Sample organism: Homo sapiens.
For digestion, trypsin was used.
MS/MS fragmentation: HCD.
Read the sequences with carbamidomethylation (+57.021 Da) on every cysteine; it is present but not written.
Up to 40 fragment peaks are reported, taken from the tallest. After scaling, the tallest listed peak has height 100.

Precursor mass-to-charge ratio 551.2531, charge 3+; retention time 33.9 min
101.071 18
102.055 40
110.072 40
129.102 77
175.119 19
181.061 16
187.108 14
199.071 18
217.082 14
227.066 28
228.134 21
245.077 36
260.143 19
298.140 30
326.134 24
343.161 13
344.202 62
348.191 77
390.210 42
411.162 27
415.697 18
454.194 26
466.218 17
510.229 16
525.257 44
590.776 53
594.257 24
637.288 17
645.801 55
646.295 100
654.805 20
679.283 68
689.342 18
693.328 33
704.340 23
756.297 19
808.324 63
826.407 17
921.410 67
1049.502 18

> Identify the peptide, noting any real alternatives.
EDVQMKLEECSQR
Estimated confidence: near certain, 99%

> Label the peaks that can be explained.
646.295 y10-NH3++
679.283 y5+
921.410 y7+
808.324 y6+
645.801 y10-H2O++
590.776 y9++
525.257 y8++
390.210 y3+
102.055 a1+
245.077 b2+
227.066 b2-H2O+
454.194 b4-H2O+
326.134 b3-H2O+
704.340 y11++
228.134 internal-VQ
654.805 y10++
260.143 internal-MK
175.119 y1+
1049.502 y8+
101.071 imm(Q)
826.407 b7-H2O+
217.082 a2+
343.161 internal-DVQ